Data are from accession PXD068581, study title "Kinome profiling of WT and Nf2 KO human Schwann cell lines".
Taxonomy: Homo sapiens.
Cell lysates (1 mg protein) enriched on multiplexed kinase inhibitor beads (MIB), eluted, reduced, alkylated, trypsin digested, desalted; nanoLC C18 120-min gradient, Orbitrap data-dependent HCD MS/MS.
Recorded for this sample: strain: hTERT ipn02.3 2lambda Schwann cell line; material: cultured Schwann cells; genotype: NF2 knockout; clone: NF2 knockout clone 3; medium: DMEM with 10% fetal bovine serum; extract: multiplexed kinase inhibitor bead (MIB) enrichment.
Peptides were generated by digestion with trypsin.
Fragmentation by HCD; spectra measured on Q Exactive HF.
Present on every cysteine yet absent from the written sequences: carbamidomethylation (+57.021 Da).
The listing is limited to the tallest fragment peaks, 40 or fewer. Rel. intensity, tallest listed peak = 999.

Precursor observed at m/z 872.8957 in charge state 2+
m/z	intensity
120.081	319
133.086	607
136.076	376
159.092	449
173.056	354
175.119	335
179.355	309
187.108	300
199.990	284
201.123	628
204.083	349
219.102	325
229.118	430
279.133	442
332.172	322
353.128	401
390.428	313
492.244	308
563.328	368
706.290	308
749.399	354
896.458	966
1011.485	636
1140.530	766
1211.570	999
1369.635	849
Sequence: DLM(+15.99)GTAEDFADQFLR (0.99)
Modified residues: oxidation on M3 | Precursor mass error: -0.3 ppm | Explained intensity: 55% | Bond coverage: 9 of 14 | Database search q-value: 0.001 | Observed mass: 1743.777 Da | Cleavage: one end was not made by the enzyme | Residues whose order the peaks leave open: D1-L2, G4-T5, A10-D11, Q12-L14
Peaks accounted for:
120.08	imm(F)
175.12	y1
201.12	a2
229.12	b2
563.33	y4
749.40	y6
896.46	y7
1011.49	y8
1140.53	y9
1211.57	y10
1369.64	y12